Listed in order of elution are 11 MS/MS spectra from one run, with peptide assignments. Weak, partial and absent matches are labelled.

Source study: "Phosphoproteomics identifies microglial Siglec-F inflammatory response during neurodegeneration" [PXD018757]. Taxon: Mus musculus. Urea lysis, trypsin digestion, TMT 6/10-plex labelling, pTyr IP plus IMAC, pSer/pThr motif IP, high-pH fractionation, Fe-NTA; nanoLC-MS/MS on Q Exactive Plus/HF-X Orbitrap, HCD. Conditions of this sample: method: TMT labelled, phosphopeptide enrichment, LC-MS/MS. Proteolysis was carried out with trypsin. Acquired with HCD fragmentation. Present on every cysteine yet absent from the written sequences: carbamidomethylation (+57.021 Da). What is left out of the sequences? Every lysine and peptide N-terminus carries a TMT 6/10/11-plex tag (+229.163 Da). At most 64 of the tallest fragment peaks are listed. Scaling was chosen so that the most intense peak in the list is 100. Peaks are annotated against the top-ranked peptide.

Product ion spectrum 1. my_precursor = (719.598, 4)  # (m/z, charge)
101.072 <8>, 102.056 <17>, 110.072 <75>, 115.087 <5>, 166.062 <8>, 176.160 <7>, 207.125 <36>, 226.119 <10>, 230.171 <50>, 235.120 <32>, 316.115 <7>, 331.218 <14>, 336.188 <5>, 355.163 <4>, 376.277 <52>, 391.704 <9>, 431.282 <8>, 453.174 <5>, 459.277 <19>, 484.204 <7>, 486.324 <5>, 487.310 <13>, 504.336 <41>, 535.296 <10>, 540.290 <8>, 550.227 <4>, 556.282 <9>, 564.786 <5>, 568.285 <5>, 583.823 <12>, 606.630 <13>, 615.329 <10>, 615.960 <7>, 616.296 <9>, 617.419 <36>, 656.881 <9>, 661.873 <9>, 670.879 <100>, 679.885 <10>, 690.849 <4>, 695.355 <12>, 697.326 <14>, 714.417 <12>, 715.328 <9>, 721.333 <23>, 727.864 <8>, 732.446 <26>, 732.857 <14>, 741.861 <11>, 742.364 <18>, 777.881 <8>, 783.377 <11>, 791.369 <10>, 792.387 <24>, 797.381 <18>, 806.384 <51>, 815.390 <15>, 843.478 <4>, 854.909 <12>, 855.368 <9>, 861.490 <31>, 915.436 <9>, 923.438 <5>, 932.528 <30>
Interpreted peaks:
| m/z | ion |
|---|---|
| 376.28 | y_1 +K |
| 504.34 | y_2 +Q |
| 617.42 | y_3 +L |
| 732.45 | y_4 +D |
| 861.49 | y_5 +E |
| 932.53 | y_6 +A |
| 535.30 | y_7^2 +H |
| 583.82 | y_8^2 +P |
| 331.22 | b_1 +T |
| 459.28 | b_2 +Q |
| 855.37 | b_13^2 |
| 486.32 | y_2-H2O |
| 487.31 | y_2-NH3 |
| 843.48 | y_5-H2O |
| 615.33 | b_4-H3PO4 |
| 915.44 | b_7-H3PO4 |
| 564.79 | b_9-H3PO4^2 |
| 741.86 | b_12-H3PO4^2 |
| 854.91 | b_14-H3PO4^2 |
| 923.44 | b_15-H3PO4^2 |
| 431.28 | a_2 |
| 207.13 | int(PH-CO) |
| 226.12 | int(PQ) |
| 235.12 | int(PH) |
| 316.12 | int(AED) |
| 355.16 | int(PQE) |
| 453.17 | int(HAED) |
| 484.20 | int(PQEE) |
| 550.23 | int(PHAED) |
| 101.07 | imm. Q |
| 102.06 | imm. E |
| 110.07 | imm. H |
| 230.17 | intact tag |
| 742.36 | b_12-H3PO4^2 isotope |
ID: TQS[Phospho]SGQDGRPQEEPHAEDLQK
Estimated probability: 55%
Close rivals: TQSS[Phospho]GQDGRPQEEPHAEDLQK (confidence 40%)

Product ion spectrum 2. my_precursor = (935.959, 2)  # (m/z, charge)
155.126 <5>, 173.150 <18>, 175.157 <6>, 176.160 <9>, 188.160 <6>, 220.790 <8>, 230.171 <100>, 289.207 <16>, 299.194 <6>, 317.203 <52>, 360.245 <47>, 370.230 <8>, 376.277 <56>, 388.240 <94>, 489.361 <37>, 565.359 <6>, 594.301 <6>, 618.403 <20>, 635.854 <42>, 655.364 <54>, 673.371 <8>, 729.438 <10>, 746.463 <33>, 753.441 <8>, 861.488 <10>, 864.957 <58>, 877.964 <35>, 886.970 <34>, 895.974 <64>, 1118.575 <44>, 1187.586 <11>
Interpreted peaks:
| m/z | ion |
|---|---|
| 376.28 | y_1 +K |
| 489.36 | y_2 +L |
| 618.40 | y_3 +E |
| 746.46 | y_4 +Q |
| 861.49 | y_5 +D |
| 1118.58 | y_7 +PC |
| 317.20 | b_1 +S |
| 388.24 | b_2 +A |
| 729.44 | y_4-NH3 |
| 1187.59 | y_8-H3PO4 |
| 594.30 | y_8-H3PO4^2 |
| 370.23 | b_2-H2O |
| 655.36 | b_5-H3PO4 |
| 289.21 | a_1 |
| 360.25 | a_2 |
| 886.97 | precursor-H3PO4^2 |
| 230.17 | intact tag |
ID: SAPTS[Phospho]PCDQELK
Estimated probability: 95%
Intensity explained: 69% | Cleavages seen: 8 of 11

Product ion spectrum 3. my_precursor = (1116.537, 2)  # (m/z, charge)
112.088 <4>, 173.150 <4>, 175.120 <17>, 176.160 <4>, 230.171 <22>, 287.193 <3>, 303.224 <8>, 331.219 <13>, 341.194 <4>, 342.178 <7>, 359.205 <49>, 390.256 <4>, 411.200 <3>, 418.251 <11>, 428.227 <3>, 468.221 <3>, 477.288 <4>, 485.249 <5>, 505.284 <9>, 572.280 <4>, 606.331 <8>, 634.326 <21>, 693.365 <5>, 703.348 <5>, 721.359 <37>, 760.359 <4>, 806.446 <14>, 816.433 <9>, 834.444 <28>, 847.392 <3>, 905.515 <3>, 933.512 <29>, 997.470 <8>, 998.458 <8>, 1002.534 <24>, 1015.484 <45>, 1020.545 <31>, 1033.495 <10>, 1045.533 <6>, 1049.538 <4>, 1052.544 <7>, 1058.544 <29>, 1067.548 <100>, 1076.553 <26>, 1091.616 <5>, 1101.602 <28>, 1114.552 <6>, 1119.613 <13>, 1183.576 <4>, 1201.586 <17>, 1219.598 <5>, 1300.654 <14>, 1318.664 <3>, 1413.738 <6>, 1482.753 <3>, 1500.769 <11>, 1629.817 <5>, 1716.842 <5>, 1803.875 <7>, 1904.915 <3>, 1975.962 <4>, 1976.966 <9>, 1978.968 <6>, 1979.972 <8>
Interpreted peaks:
| m/z | ion |
|---|---|
| 175.12 | y_1 +R |
| 359.21 | y_3 +PS |
| 331.22 | b_1 +T |
| 418.25 | b_2 +S |
| 505.28 | b_3 +S |
| 634.33 | b_4 +E |
| 721.36 | b_5 +S |
| 834.44 | b_6 +I |
| 933.51 | b_7 +V |
| 1020.55 | b_8 +S |
| 1119.61 | b_9 +V |
| 341.19 | y_3-H2O |
| 342.18 | y_3-NH3 |
| 428.23 | y_4-H3PO4 |
| 485.25 | y_5-H3PO4 |
| 572.28 | y_6-H3PO4 |
| 760.36 | y_8-H3PO4 |
| 847.39 | y_9-H3PO4 |
| 1015.48 | y_11-H3PO4 |
| 1114.55 | y_12-H3PO4 |
| 1201.59 | y_13-H3PO4 |
| 1300.65 | y_14-H3PO4 |
| 1413.74 | y_15-H3PO4 |
| 1500.77 | y_16-H3PO4 |
| 1629.82 | y_17-H3PO4 |
| 1716.84 | y_18-H3PO4 |
| 1803.88 | y_19-H3PO4 |
| 703.35 | b_5-H2O |
| 816.43 | b_6-H2O |
| 1002.53 | b_8-H2O |
| 1101.60 | b_9-H2O |
| 303.22 | a_1 |
| 390.26 | a_2 |
| 477.29 | a_3 |
| 606.33 | a_4 |
| 693.37 | a_5 |
| 806.45 | a_6 |
| 905.52 | a_7 |
| 1091.62 | a_9 |
| 1067.55 | precursor-H3PO4^2 |
| 112.09 | imm. R-NH3 |
| 230.17 | intact tag |
ID: TSSESIVSVPASSTSGS[Phospho]PSR
Estimated probability: 99%
Intensity explained: 80% | Cleavages seen: 11 of 19

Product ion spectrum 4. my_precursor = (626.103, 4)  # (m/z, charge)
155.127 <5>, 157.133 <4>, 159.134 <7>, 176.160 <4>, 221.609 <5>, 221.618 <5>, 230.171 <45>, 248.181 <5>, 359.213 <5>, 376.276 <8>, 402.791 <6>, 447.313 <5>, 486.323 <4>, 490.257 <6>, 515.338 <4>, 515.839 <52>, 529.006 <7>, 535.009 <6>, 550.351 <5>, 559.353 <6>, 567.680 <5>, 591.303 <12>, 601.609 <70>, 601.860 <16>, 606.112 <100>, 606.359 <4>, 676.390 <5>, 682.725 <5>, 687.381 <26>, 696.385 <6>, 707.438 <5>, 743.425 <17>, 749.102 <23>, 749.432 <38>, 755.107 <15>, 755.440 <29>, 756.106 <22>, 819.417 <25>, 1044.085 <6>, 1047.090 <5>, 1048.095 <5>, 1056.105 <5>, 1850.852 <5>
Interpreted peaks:
| m/z | ion |
|---|---|
| 376.28 | y_1 +K |
| 447.31 | y_2 +A |
| 402.79 | y_3^2 +K |
| 515.84 | y_5^2 +PE |
| 359.21 | b_1 +E |
| 490.26 | b_2 +M |
| 591.30 | b_3 +T |
| 819.42 | b_5 +LD |
| 550.35 | y_6-H3PO4^2 |
| 687.38 | b_8-H3PO4^2 |
| 601.61 | precursor-H3PO4^4 |
| 230.17 | intact tag |
| 601.86 | precursor-H3PO4^4 isotope |
ID: EMTLDQKS[Phospho]PEKAK
Estimated probability: 99%
Intensity explained: 44% | Cleavages seen: 8 of 12 | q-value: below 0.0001

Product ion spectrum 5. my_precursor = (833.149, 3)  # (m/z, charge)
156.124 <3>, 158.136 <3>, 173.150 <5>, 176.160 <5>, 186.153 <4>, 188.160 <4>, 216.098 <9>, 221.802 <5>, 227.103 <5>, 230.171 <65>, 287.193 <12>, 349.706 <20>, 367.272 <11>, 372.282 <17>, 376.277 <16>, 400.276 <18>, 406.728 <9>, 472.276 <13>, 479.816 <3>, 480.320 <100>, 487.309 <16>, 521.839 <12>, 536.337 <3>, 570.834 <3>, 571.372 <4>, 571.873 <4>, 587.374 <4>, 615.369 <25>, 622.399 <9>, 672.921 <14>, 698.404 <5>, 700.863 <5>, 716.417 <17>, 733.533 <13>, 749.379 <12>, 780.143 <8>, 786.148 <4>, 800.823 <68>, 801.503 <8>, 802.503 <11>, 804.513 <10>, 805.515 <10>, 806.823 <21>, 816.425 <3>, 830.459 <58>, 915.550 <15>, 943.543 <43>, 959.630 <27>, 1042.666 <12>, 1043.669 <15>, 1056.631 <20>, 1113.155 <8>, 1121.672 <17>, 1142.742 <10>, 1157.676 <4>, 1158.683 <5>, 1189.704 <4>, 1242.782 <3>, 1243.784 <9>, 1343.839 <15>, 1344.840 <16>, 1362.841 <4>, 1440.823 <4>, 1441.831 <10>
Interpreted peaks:
| m/z | ion |
|---|---|
| 376.28 | y_1 +K |
| 733.53 | y_2 +K |
| 367.27 | y_2^2 |
| 959.63 | y_4 +PE |
| 480.32 | y_4^2 |
| 287.19 | b_1 +G |
| 400.28 | b_2 +I |
| 487.31 | b_3 +S |
| 615.37 | b_4 +Q |
| 716.42 | b_5 +T |
| 830.46 | b_6 +N |
| 943.54 | b_7 +L |
| 1056.63 | b_8 +I |
| 1157.68 | b_9 +T |
| 1042.67 | y_5-H3PO4 |
| 521.84 | y_5-H3PO4^2 |
| 571.37 | y_6-H3PO4^2 |
| 1242.78 | y_7-H3PO4 |
| 1343.84 | y_8-H3PO4 |
| 698.40 | b_5-H2O |
| 1440.82 | b_12-H3PO4 |
| 372.28 | a_2 |
| 587.37 | a_4 |
| 915.55 | a_7 |
| 216.10 | int(SQ) |
| 227.10 | int(PE) |
| 230.17 | intact tag |
| 571.87 | y_6-H3PO4^2 isotope |
| 1043.67 | y_5-H3PO4 isotope |
| 1158.68 | b_9 isotope |
| 1344.84 | y_8-H3PO4 isotope |
ID: GISQTNLITTVT[Phospho]PEKK
Estimated probability: 99%
Intensity explained: 64% | Cleavages seen: 12 of 15 | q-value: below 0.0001

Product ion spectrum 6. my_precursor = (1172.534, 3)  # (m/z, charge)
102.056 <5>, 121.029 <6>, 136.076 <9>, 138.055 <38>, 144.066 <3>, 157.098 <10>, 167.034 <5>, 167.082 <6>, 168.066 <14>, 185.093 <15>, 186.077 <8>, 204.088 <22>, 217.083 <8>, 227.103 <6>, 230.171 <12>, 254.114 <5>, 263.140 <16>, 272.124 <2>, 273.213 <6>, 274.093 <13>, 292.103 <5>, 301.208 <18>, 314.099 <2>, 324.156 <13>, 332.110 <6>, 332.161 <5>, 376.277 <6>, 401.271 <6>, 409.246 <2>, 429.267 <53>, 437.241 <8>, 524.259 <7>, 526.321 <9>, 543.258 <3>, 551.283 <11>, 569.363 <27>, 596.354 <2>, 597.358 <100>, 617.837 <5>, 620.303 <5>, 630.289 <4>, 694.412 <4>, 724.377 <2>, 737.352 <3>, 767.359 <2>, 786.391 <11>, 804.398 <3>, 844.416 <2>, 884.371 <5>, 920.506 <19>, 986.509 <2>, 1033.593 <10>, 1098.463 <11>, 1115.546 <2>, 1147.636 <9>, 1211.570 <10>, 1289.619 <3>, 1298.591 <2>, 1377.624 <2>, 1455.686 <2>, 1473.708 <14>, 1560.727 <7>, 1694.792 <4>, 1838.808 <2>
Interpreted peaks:
| m/z | ion |
|---|---|
| 263.14 | y_2 +PF |
| 884.37 | y_7 |
| 301.21 | b_1 +A |
| 429.27 | b_2 +Q |
| 526.32 | b_3 +P |
| 597.36 | b_4 +A |
| 694.41 | b_5 +P |
| 920.51 | b_7 +PE |
| 1033.59 | b_8 +L |
| 1147.64 | b_9 +N |
| 332.16 | y_3-H3PO4 |
| 543.26 | y_5-H3PO4 |
| 630.29 | y_6-H3PO4 |
| 786.39 | y_7-H3PO4 |
| 986.51 | y_9-H3PO4 |
| 1115.55 | y_10-H3PO4 |
| 1289.62 | y_12-H3PO4 |
| 1473.71 | y_14-H3PO4 |
| 737.35 | y_14-H3PO4^2 |
| 1560.73 | y_15-H3PO4 |
| 273.21 | a_1 |
| 401.27 | a_2 |
| 569.36 | a_4 |
| 157.10 | int(SP-CO) |
| 167.08 | int(SP-H2O) |
| 185.09 | int(SP) |
| 217.08 | int(SE) |
| 227.10 | int(PE) |
| 254.11 | int(SPS-H2O) |
| 272.12 | int(SPS) |
| 314.10 | int(SED-H2O) |
| 324.16 | int(PPE) |
| 332.11 | int(SED) |
| 437.24 | int(PPEL) |
| 551.28 | int(PPELN) |
| 102.06 | imm. E |
| 136.08 | imm. Y |
| 230.17 | intact tag |
ID: AQPAPPELNSESEDYSPSSSETVRSPNS[Phospho]PF
Estimated probability: 75%
Close rivals: AQPAPPELNSESEDYSPSSSETVRS[Phospho]PNSPF (confidence 25%)

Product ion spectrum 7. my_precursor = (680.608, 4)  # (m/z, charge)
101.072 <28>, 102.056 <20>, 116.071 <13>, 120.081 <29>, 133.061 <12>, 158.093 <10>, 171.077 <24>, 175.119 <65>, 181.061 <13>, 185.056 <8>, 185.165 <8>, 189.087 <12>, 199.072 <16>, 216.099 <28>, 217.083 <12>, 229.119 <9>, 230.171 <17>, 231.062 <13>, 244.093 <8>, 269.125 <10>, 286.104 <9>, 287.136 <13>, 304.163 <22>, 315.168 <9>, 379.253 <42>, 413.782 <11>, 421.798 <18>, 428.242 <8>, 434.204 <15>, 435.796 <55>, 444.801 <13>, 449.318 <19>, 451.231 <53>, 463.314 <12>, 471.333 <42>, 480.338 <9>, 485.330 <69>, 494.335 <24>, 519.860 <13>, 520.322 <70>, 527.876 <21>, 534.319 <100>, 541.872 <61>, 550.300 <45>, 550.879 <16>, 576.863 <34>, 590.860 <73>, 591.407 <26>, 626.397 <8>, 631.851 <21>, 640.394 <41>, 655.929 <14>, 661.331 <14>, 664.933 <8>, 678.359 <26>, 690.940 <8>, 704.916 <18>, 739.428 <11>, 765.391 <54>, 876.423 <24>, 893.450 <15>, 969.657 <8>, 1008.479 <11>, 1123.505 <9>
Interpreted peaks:
| m/z | ion |
|---|---|
| 175.12 | y_1 +R |
| 304.16 | y_2 +E |
| 451.23 | y_3 +F |
| 550.30 | y_4 +V |
| 678.36 | y_5 +Q |
| 765.39 | y_6 +S |
| 893.45 | y_7 +Q |
| 1008.48 | y_8 +D |
| 1123.51 | y_9 +D |
| 876.42 | y_15^2 |
| 428.24 | b_3^2 +KTS[Phospho] |
| 534.32 | b_5^2 +LV |
| 590.86 | b_6^2 +I |
| 640.39 | b_7^2 +V |
| 704.92 | b_8^2 +E |
| 158.09 | y_1-NH3 |
| 287.14 | y_2-NH3 |
| 434.20 | y_3-NH3 |
| 661.33 | y_5-NH3 |
| 379.25 | b_3-H3PO4^2 |
| 435.80 | b_4-H3PO4^2 |
| 969.66 | b_5-H3PO4 |
| 485.33 | b_5-H3PO4^2 |
| 541.87 | b_6-H3PO4^2 |
| 591.41 | b_7-H3PO4^2 |
| 655.93 | b_8-H3PO4^2 |
| 739.43 | b_9-H2O^2 |
| 171.08 | int(ST-H2O) |
| 189.09 | int(ST) |
| 199.07 | int(ES-H2O) |
| 216.10 | int(QS) |
| 217.08 | int(ES) |
| 229.12 | int(VE) |
| 231.06 | int(DD) |
| 244.09 | int(DQ) |
| 315.17 | int(SQV) |
| 101.07 | imm. Q |
| 102.06 | imm. E |
| 120.08 | imm. F |
| 230.17 | intact tag |
ID: KTS[Phospho]LVIVESTDDQSQVFER
Estimated probability: 65%
Close rivals: KT[Phospho]SLVIVESTDDQSQVFER (confidence 30%)

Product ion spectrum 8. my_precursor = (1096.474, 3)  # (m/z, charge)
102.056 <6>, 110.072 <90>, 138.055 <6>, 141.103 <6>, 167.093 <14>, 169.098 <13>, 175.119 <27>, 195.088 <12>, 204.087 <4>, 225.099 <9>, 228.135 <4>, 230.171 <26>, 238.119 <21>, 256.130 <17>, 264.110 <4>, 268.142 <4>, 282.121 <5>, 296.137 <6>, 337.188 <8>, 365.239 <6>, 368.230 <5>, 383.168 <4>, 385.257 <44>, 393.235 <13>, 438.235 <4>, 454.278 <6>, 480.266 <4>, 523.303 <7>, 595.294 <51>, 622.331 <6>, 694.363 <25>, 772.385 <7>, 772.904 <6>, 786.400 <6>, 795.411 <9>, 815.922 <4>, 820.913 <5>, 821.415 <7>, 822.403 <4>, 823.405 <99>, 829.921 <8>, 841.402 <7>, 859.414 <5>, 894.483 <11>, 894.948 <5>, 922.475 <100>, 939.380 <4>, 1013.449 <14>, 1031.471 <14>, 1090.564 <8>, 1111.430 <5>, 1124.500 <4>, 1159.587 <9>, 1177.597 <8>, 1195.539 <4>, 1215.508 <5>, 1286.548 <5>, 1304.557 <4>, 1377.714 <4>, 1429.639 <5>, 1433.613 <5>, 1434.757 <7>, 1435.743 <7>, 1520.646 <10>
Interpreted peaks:
| m/z | ion |
|---|---|
| 175.12 | y_1 +R |
| 385.26 | y_3 +PL |
| 393.24 | b_1 +Y |
| 480.27 | b_2 +S |
| 595.29 | b_3 +D |
| 694.36 | b_4 +V |
| 823.41 | b_5 +E |
| 922.48 | b_6 +V |
| 1090.56 | b_8 +PA |
| 1177.60 | b_9 +S |
| 1377.71 | b_11 +VT |
| 786.40 | b_13^2 +GH |
| 368.23 | y_3-NH3 |
| 454.28 | y_4-H3PO4 |
| 772.39 | y_7-H3PO4 |
| 859.41 | y_8-H3PO4 |
| 939.38 | y_8-H2O |
| 1111.43 | y_10-H2O |
| 1304.56 | y_13-H3PO4 |
| 1159.59 | b_9-H2O |
| 820.91 | b_14-H3PO4^2 |
| 365.24 | a_1 |
| 795.41 | a_5 |
| 894.48 | a_6 |
| 141.10 | int(PA-CO) |
| 167.09 | int(GH-CO) |
| 169.10 | int(PA) |
| 195.09 | int(GH) |
| 238.12 | int(PAS-H2O) |
| 256.13 | int(PAS) |
| 296.14 | int(TGH) |
| 102.06 | imm. E |
| 110.07 | imm. H |
| 230.17 | intact tag |
| 821.42 | b_14-H3PO4^2 isotope |
ID: YSDVEVPASVTGHS[Phospho]FASDGDSGTCS[Phospho]PLR
Estimated probability: 65%
Close rivals: YSDVEVPASVTGHSFAS[Phospho]DGDSGTCS[Phospho]PLR (confidence 30%)

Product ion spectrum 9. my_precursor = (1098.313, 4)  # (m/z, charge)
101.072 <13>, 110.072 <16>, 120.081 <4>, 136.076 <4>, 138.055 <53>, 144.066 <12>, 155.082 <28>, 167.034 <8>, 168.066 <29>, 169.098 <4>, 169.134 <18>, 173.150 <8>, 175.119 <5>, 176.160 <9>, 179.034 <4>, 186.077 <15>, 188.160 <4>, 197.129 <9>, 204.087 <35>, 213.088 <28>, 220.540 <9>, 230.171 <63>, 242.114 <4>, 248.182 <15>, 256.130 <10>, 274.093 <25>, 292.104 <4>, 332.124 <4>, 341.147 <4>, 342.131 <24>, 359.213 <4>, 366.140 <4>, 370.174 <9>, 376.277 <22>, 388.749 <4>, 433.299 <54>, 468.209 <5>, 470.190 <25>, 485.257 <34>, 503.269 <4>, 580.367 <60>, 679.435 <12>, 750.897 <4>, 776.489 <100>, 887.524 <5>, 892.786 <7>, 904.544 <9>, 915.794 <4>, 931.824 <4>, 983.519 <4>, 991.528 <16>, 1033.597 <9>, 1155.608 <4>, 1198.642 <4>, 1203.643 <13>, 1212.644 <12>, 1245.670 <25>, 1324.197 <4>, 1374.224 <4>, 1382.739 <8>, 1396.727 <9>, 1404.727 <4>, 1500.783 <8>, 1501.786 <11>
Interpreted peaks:
| m/z | ion |
|---|---|
| 376.28 | y_1 +K |
| 433.30 | y_2 +G |
| 580.37 | y_3 +F |
| 679.44 | y_4 +V |
| 776.49 | y_5 +P |
| 388.75 | y_5^2 |
| 904.54 | y_6 +Q |
| 1033.60 | y_7 +E |
| 1245.67 | y_9 +PD |
| 1500.78 | y_12 +PGT |
| 750.90 | y_12^2 |
| 359.21 | b_1 +E |
| 887.52 | y_6-NH3 |
| 485.26 | b_3-H3PO4 |
| 991.53 | b_14-H3PO4^2 |
| 1396.73 | b_23-H3PO4^2 |
| 242.11 | int(GSP) |
| 256.13 | int(PGT) |
| 342.13 | int(PDE) |
| 370.17 | int(PGSQ) |
| 468.21 | int(PGTPD) |
| 470.19 | int(PDEQ) |
| 101.07 | imm. Q |
| 120.08 | imm. F |
| 230.17 | intact tag |
| 1501.79 | y_12 isotope |
ID: EGS[Phospho]PLKEESLAREDSPLGSPGSQPGTPDEQPVFGK
Estimated probability: 20%
Close rivals: EGSPLKEESLAREDS[Phospho]PLGSPGSQPGTPDEQPVFGK (confidence 20%); EGSPLKEES[Phospho]LAREDSPLGSPGSQPGTPDEQPVFGK (confidence 20%); EGSPLKEESLAREDSPLGS[Phospho]PGSQPGTPDEQPVFGK (confidence 20%)

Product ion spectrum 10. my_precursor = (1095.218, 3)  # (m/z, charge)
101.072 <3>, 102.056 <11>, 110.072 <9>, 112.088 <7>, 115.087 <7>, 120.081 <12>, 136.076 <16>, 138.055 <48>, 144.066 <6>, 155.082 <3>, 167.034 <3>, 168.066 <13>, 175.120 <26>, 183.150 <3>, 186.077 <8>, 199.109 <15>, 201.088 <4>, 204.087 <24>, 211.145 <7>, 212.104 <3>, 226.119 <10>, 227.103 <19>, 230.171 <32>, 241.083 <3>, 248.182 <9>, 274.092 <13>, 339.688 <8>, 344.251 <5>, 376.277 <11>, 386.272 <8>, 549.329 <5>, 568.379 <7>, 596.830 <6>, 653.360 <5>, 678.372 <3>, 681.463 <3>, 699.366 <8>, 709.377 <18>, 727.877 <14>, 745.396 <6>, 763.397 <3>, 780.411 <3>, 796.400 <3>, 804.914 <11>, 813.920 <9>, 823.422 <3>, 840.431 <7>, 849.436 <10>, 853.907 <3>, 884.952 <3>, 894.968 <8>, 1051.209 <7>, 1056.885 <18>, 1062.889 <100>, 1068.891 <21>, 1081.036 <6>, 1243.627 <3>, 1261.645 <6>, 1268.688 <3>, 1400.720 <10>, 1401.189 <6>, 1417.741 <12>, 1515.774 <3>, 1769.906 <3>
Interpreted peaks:
| m/z | ion |
|---|---|
| 175.12 | y_1 +R |
| 549.33 | y_4 +AFR |
| 678.37 | y_5 +E |
| 339.69 | y_5^2 |
| 1417.74 | y_12 |
| 709.38 | y_12^2 |
| 780.41 | y_14^2 +AA |
| 894.97 | y_17^2 +GAT |
| 386.27 | b_1 +R |
| 1400.72 | y_12-NH3 |
| 568.38 | b_3-H3PO4 |
| 681.46 | b_4-H3PO4 |
| 1268.69 | b_10-H3PO4 |
| 699.37 | b_11-H3PO4^2 |
| 727.88 | b_12-H3PO4^2 |
| 763.40 | b_13-H3PO4^2 |
| 813.92 | b_14-H3PO4^2 |
| 853.91 | b_14-H2O^2 |
| 849.44 | b_15-H3PO4^2 |
| 884.95 | b_16-H3PO4^2 |
| 102.06 | imm. E |
| 112.09 | imm. R-NH3 |
| 120.08 | imm. F |
| 230.17 | intact tag |
ID: RLS[Phospho]LESEGANEGATAAPELSALEEAFRR
Estimated probability: 75%
Close rivals: RLSLES[Phospho]EGANEGATAAPELSALEEAFRR (confidence 15%)

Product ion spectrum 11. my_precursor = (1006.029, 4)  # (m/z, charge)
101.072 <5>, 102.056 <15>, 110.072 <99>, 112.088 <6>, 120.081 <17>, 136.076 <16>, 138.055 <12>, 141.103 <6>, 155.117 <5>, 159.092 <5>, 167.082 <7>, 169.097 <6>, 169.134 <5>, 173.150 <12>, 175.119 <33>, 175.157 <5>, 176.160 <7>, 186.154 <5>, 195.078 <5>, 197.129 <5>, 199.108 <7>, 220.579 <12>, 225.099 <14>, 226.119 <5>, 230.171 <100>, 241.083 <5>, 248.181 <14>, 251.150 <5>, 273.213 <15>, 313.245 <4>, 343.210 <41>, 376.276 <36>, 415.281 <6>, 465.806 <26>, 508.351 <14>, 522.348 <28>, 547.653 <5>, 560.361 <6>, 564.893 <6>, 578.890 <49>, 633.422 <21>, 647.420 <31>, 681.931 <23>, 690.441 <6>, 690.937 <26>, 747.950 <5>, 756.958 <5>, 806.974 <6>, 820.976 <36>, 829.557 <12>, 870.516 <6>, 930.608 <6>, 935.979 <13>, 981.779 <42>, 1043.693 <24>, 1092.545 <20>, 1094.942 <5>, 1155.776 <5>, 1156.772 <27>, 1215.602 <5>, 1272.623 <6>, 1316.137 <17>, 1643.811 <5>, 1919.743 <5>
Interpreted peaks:
| m/z | ion |
|---|---|
| 175.12 | y_1 +R |
| 343.21 | y_3 +PA |
| 829.56 | b_3 +KLE |
| 415.28 | b_3^2 |
| 930.61 | b_4 +T |
| 465.81 | b_4^2 |
| 1043.69 | b_5 +L |
| 522.35 | b_5^2 |
| 1156.77 | b_6 +L |
| 578.89 | b_6^2 |
| 647.42 | b_7^2 +H |
| 690.94 | b_8^2 +S |
| 820.98 | b_10^2 +ME |
| 547.65 | b_10^3 |
| 870.52 | b_11^2 +V |
| 1643.81 | y_15-H3PO4 |
| 935.98 | y_18-H3PO4^2 |
| 1092.55 | y_21-H3PO4^2 |
| 681.93 | b_8-H2O^2 |
| 747.95 | b_9-NH3^2 |
| 141.10 | int(PA-CO) |
| 169.10 | int(PA) |
| 225.10 | int(HS) |
| 251.15 | int(LH) |
| 101.07 | imm. Q |
| 102.06 | imm. E |
| 110.07 | imm. H |
| 112.09 | imm. R-NH3 |
| 230.17 | intact tag |
ID: KLETLLHSMEVAQNGVAKEEGTGESAGGS[Phospho]PAR
Estimated probability: 55%
Close rivals: KLETLLHSMEVAQNGVAKEEGT[Phospho]GESAGGSPAR (confidence 15%); KLETLLHSMEVAQNGVAKEEGTGES[Phospho]AGGSPAR (confidence 15%)